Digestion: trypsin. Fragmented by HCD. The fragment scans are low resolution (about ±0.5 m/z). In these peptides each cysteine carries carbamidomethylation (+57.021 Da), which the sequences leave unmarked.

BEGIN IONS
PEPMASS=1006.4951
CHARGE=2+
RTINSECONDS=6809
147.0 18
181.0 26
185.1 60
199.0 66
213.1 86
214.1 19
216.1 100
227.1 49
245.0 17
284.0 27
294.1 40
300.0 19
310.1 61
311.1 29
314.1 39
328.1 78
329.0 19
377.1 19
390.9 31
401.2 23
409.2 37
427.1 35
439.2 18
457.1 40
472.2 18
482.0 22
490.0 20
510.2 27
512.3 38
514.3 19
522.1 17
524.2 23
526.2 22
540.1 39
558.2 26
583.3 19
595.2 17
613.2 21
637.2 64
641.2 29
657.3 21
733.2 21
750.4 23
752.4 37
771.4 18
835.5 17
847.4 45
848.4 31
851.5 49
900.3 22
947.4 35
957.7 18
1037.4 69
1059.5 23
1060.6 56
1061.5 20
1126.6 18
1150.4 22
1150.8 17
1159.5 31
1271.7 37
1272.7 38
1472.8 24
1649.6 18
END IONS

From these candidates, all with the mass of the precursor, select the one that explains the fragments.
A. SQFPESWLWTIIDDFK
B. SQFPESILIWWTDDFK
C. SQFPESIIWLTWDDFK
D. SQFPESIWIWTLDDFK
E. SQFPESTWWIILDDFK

A fits best. In terms of matched b and y ions, the counts are 11 for A, 6 for B, 6 for C, 8 for D and 8 for E.

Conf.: 0.99
Fragment annotation: 147.0 = y1+; 199.0 = b2-NH3+; 216.1 = b2+; 294.1 = y2+; 409.2 = y3+; 510.2 = y8-H2O++; 524.2 = y4+; 637.2 = y5+; 733.2 = y6-NH3+; 750.4 = y6+; 851.5 = y7+; 1037.4 = y8+; 1150.4 = y9+; 1649.6 = y13+